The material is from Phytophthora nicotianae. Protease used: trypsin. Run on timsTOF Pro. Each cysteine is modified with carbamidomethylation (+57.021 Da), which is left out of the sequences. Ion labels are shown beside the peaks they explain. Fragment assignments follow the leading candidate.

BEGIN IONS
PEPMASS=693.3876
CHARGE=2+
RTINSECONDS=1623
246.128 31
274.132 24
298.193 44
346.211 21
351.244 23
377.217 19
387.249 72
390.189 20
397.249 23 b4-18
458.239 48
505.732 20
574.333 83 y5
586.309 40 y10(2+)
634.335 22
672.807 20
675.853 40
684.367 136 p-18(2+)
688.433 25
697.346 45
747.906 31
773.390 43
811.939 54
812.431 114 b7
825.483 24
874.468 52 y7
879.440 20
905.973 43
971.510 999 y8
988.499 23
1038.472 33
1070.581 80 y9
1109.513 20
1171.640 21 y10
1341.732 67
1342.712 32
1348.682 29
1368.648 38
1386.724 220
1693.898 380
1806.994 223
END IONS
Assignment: LTTVPWNQSAIR
Probability correct: 0.90
Molecular formula: C62H100N18O18 | Monoisotopic mass: 1384.7463 Da | Precursor error: +10.3 ppm | Explained intensity: 47% | Bond coverage: 5 of 11 | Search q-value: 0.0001 | Measured neutral mass: 1384.761 Da | Order taken from the database: L1-T2, W6-N7, Q8-R12